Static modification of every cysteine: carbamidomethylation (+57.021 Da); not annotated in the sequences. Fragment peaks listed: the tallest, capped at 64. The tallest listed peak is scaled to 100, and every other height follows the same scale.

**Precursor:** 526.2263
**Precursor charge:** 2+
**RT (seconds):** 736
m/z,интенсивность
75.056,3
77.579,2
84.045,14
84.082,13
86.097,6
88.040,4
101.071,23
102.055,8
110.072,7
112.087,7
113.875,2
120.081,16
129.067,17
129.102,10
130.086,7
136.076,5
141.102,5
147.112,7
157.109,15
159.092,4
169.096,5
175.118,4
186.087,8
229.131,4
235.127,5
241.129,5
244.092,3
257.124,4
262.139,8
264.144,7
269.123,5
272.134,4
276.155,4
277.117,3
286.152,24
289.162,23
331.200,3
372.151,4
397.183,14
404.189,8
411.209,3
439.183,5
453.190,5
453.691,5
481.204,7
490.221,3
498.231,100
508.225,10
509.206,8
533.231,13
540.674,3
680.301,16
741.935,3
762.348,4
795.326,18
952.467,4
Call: AGQDFEDNR
Estimated confidence: high
Next best: nothing close
Chemical formula: C42H62N14O18
Monoisotopic mass: 1050.4367 Da
Explained intensity: 40%
Backbone bonds with an ion: 7 of 8
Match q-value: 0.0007
Measured neutral mass: 1050.438 Da
Specificity: one end was not made by the enzyme
Matched peaks: 84.05 (imm(E-H2O)) | 88.04 (imm(D)) | 101.07 (a2) | 102.06 (imm(E)) | 112.09 (imm(R-NH3)) | 120.08 (imm(F)) | 129.07 (b2) | 157.11 (y1-H2O) | 175.12 (y1) | 229.13 (a3) | 257.12 (b3) | 272.13 (y2-NH3) | 289.16 (y2) | 372.15 (b4) | 404.19 (y3) | 453.19 (y7-H2O^2) | 453.69 (y7-H2O^2 iso1) | 533.23 (y4) | 680.30 (y5) | 795.33 (y6)

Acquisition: Protein digestion was performed with trypsin. Peptide fragmentation: HCD.